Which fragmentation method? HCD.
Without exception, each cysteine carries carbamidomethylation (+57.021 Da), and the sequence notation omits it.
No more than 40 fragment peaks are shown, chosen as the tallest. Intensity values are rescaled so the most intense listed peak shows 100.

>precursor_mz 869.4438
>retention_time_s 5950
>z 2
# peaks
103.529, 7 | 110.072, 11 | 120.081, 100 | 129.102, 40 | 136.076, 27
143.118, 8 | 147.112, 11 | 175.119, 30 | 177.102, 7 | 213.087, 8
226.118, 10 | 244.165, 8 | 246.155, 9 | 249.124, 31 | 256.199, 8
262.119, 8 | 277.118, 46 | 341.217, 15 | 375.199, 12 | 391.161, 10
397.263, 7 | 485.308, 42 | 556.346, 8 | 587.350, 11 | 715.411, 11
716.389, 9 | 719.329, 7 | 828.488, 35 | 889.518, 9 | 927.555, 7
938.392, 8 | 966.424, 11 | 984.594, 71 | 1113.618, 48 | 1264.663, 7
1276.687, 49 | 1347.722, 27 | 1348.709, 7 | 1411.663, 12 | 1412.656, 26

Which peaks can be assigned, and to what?
y1 +R: 175.119
y2 +A: 246.155
y3 +E: 375.199
y5 +LV: 587.350
y6 +Q: 715.411
y7 +L: 828.488
y8 +V: 927.555
y9 +G: 984.594
y10 +E: 1113.618
y11 +Y: 1276.687
y12 +A: 1347.722
b3 +GGF: 262.119
b4 +E: 391.161
int FE-CO: 249.124
int FE: 277.118
int VLQ: 341.217
imm F: 120.081
imm Y: 136.076

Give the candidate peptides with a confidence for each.
GGFEAYEGVLQLVEAR, probability 99%

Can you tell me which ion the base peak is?
m/z 120.081 is due to imm F, that is, the immonium ion of phenylalanine.

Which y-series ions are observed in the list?
y1, y2, y3, y5, y6, y7, y8, y9, y10, y11 and y12.

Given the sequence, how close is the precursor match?
Using the theoretical m/z of 869.4440, one obtains an error of -0.2 ppm.

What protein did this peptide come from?
ATP-dependent 6-phosphofructokinase, liver type (PFKL, P17858), residues 496 to 511.